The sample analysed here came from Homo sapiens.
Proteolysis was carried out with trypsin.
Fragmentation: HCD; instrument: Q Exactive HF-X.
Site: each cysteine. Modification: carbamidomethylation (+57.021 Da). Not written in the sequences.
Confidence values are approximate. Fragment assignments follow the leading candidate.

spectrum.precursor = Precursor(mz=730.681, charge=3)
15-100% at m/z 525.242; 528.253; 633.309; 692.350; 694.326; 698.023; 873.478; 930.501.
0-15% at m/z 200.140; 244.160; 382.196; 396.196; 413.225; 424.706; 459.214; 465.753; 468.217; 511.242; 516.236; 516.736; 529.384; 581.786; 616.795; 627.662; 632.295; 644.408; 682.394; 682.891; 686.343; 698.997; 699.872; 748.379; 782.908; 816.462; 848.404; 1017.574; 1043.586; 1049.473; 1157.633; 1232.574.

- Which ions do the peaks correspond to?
  200.140 (y3-NH3(2+)), 396.196 (b3-NH3), 413.225 (b3), 424.706 (b8-H3PO4(2+)), 465.753 (y9(2+)), 468.217 (b9-H3PO4(2+)), 525.242 (b10-H3PO4(2+)), 528.253 (b4), 529.384 (y4), 581.786 (b11-H3PO4(2+)), 644.408 (y5), 694.326 (b6-H3PO4), 698.023 (precursor-H3PO4(3+)), 699.872 (y14(2+)), 782.908 (y16-H3PO4(2+)), 816.462 (y7), 848.404 (b8-H3PO4), 873.478 (y8), 930.501 (y9), 1043.586 (y10), 1049.473 (b10-H3PO4), 1157.633 (y11)

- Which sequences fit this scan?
  RQQDPS(+79.97)PGSNLGGGDDLKLR
Estimated probability: 99%
Not ruled out: none in contention

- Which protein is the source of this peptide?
  Isoform 2 of Core-binding factor subunit beta (CBFB, Q13951-2), residues 168 to 187.

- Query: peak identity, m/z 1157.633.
  The ion observed at m/z 1157.633 is y11. It represents the last 11 residues (NLGGGDDLKLR), charge 1+.

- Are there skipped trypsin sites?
  The chain stayed uncut after R1 and K18, which makes 2.

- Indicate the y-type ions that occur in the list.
  y4, y5, y7, y8, y9, y10, y11 and y14.